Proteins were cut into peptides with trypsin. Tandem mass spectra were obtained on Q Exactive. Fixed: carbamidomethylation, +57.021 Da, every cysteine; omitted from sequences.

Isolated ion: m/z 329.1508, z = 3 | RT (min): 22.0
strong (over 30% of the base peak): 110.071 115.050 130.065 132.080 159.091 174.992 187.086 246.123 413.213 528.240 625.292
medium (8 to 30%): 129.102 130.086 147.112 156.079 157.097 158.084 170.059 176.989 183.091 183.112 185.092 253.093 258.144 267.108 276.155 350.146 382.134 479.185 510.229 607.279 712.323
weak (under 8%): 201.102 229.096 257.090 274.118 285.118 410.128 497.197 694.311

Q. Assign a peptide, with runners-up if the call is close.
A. SWSPDHEK
Confidence: 0.99

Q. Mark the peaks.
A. 147.112 y1 | 276.155 y2 | 413.213 y3 | 528.240 y4 | 625.292 y5 | 712.323 y6 | 274.118 b2 | 129.102 y1-H2O | 130.086 y1-NH3 | 258.144 y2-H2O | 510.229 y4-H2O | 607.279 y5-H2O | 694.311 y6-H2O | 246.123 a2 | 157.097 int. SP-CO | 185.092 int. SP | 253.093 int. DH | 267.108 int. HE | 350.146 int. PDH | 382.134 int. DHE | 479.185 int. PDHE | 110.071 H immonium | 159.091 W immonium

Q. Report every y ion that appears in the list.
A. y1, y2, y3, y4, y5 and y6.